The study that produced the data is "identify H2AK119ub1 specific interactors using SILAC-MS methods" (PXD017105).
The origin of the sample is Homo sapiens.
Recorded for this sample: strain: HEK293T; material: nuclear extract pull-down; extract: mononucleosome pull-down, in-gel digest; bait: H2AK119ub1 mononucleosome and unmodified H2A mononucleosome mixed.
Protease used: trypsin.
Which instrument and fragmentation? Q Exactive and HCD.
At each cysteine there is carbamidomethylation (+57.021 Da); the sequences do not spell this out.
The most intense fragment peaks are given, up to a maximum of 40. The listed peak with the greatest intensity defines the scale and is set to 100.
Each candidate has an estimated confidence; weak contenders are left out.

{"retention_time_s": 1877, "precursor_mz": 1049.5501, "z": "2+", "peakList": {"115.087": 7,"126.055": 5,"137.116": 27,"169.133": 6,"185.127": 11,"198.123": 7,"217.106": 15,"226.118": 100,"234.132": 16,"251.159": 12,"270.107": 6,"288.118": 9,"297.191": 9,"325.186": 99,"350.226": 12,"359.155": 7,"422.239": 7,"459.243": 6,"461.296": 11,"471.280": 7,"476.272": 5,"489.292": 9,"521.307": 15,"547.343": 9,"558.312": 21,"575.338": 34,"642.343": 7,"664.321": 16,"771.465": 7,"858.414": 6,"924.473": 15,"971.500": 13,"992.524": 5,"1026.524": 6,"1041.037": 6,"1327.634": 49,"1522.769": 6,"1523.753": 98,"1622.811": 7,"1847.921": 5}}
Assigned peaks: y1 185.127 | y5 642.343 | y7 858.414 | y8 971.500 | y12 1327.634 | y12++ 664.321 | y14 1523.753 | y15 1622.811 | y17 1847.921 | y17++ 924.473 | y18++ 992.524 | b2 251.159 | b4 476.272 | b5 575.338 | b7 771.465 | b2-NH3 234.132 | b4-NH3 459.243 | b5-NH3 558.312 | a5 547.343 | parent-NH3++ 1041.037 | internal PQ-CO 198.123 | internal PQ 226.118 | internal PQV 325.186 | internal ETQ 359.155 | internal PQVP 422.239 | internal K[Label:13C(6)15N(2)]PQV 461.296 | internal PQVPV 521.307
Best match: NK[Label:13C(6)15N(2)]PQVPVPGSDISETQVER[Label:13C(6)15N(4)]
How sure: 99%
Close rivals: none close
Chemical formula: C76[13C]12H146N20[15N]6O32
Error: +1.7 ppm
Intensity explained: 83%
Bonds covered: 9 of 18
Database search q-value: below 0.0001
Protein: PIN2/TERF1-interacting telomerase inhibitor 1 (PINX1, Q96BK5)
Residues: 191-209
Measured neutral mass: 2097.086 Da
Stretches of unproven order: P3-Q4, P6-V7, P8-D11, S13-E14, T15-E18